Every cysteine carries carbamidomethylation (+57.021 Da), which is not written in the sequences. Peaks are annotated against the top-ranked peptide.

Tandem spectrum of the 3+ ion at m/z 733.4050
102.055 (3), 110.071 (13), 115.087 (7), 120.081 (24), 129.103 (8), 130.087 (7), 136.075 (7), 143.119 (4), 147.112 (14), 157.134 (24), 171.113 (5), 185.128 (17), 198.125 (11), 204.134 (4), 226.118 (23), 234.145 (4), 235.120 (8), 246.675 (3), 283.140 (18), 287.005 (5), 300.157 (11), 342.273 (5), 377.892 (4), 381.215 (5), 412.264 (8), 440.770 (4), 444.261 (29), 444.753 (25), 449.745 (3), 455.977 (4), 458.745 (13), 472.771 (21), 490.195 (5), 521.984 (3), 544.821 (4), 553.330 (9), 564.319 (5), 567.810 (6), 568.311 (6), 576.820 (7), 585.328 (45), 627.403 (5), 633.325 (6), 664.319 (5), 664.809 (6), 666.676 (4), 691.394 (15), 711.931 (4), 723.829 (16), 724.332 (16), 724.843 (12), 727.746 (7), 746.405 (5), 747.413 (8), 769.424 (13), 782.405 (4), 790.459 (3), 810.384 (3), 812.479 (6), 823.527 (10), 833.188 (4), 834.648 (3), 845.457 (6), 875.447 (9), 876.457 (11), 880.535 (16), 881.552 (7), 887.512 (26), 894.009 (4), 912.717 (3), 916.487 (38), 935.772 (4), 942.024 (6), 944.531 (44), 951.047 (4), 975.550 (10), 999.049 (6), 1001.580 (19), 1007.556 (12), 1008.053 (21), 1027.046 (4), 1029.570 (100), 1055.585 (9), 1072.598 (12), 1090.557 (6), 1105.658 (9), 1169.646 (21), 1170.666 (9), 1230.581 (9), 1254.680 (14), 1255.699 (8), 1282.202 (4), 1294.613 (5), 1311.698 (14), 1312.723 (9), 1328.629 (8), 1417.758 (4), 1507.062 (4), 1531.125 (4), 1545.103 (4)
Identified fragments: 147.112 (y(1) +K); 691.394 (y(6)); 790.459 (y(7) +V); 887.512 (y(8) +P); 444.261 (y(8)^2+); 944.531 (y(9) +G); 472.771 (y(9)^2+); 1072.598 (y(10) +Q); 1169.646 (y(11) +P); 585.328 (y(11)^2+); 1007.556 (y(18)^2+); 185.128 (b(2) +AL); 300.157 (b(3) +D); 769.424 (b(7)); 916.487 (b(8) +F); 458.745 (b(8)^2+); 1029.570 (b(9) +L); 1254.680 (b(11) +PQ); 1311.698 (b(12) +G); 129.103 (y(1)-H2O); 130.087 (y(1)-NH3); 880.535 (y(9)-CH4SO); 440.770 (y(9)-CH4SO^2+); 553.330 (y(11)-CH4SO^2+); 576.820 (y(11)-NH3^2+); 975.550 (y(18)-CH4SO^2+); 999.049 (y(18)-NH3^2+); 449.745 (b(8)-H2O^2+); 157.134 (a(2)); 1001.580 (a(9)); 143.119 (int(VA-CO)); 171.113 (int(VA)); 198.125 (int(PQ-CO)); 226.118 (int(PQ)); 283.140 (int(PQG)); 102.055 (immonium E); 120.081 (immonium F); 1008.053 (y(18)^2+ isotope)
Candidate peptides:
1. ALDLAREFLPQGPVAM[+15.9949]RVAK (very high, 99%)
Mods: oxidation on M16; Intensity explained: 63%; Bond coverage: 11 of 19; From protein: Methylglutaconyl-CoA hydratase, mitochondrial (AUH, Q13825); Residues: 271-290; Precursor neutral mass: 2197.193 Da; Residues the ladder does not order: A1-L2, L4-E7, A15-A19

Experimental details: The sample comes from Homo sapiens. The proteins were cleaved with trypsin. Fragmented by HCD.